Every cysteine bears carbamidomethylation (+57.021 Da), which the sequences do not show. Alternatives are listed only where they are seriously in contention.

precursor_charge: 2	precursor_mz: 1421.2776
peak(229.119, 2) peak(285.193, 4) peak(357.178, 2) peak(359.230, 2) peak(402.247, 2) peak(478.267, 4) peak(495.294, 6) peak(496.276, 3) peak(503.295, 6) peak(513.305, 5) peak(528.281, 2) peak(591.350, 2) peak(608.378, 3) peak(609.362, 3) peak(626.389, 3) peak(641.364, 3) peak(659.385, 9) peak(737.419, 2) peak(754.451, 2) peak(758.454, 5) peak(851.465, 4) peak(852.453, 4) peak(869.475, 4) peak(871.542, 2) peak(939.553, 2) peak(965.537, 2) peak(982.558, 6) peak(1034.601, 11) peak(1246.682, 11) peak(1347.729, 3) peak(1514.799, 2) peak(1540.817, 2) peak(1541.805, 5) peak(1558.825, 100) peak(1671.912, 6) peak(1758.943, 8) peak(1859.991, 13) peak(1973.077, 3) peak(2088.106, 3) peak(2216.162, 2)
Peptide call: EVLK(carb)LQDITSIPNTPDYIVGVTNIR [strong]
PTMs: carbamylation on K4 | Theoretical neutral mass: 2840.5284 Da | Matched intensity: 94% | Bond coverage: 17 of 24 | Neutral mass: 2840.541 Da | Order not fixed by the main ion series: E1-V2, L3-K4, P12-N13, P15-D16, G20-V21, N23-R25
Annotation:
peak(229.119, 2)(b2+) peak(285.193, 4)(int(LK(carb))) peak(357.178, 2)(int(LQD)) peak(359.230, 2)(?) peak(402.247, 2)(y3+) peak(478.267, 4)(?) peak(495.294, 6)(b4-H2O+) peak(496.276, 3)(b4-NH3+) peak(503.295, 6)(y4+) peak(513.305, 5)(b4+) peak(528.281, 2)(int(K(carb)LQD)) peak(591.350, 2)(?) peak(608.378, 3)(b5-H2O+) peak(609.362, 3)(b5-NH3+) peak(626.389, 3)(b5+) peak(641.364, 3)(?) peak(659.385, 9)(y6+) peak(737.419, 2)(b6-NH3+) peak(754.451, 2)(b6+) peak(758.454, 5)(y7+) peak(851.465, 4)(b7-H2O+) peak(852.453, 4)(b7-NH3+) peak(869.475, 4)(b7+) peak(871.542, 2)(y8+) peak(939.553, 2)(?) peak(965.537, 2)(b8-NH3+) peak(982.558, 6)(b8+) peak(1034.601, 11)(y9+) peak(1246.682, 11)(y11+) peak(1347.729, 3)(y12+) peak(1514.799, 2)(?) peak(1540.817, 2)(y14-H2O+) peak(1541.805, 5)(y14-NH3+) peak(1558.825, 100)(y14+) peak(1671.912, 6)(y15+) peak(1758.943, 8)(y16+) peak(1859.991, 13)(y17+) peak(1973.077, 3)(y18+) peak(2088.106, 3)(y19+) peak(2216.162, 2)(y20+)

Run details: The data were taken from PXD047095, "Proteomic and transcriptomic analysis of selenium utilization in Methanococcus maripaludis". Sample origin: Methanococcus maripaludis. The study asks which genes and proteins of the methanogenic archaeon Methanococcus maripaludis respond to selenium supply. Five replicate cultures grown with selenite (culture 0) were serially passaged eight times in selenium-free medium (cultures 1 to 8), and the proteome and transcriptome of selenium-adequate and selenium-depleted cells were compared. Selenium sources and putative transporter mutants were further tested with a reporter strain. Sample details: strain: JJ (DSM 2067); genome: CP026606; material: cells; medium: McSe medium. Proteins were proteolysed with trypsin. Peptides were fragmented with HCD and the spectra were recorded on Q Exactive.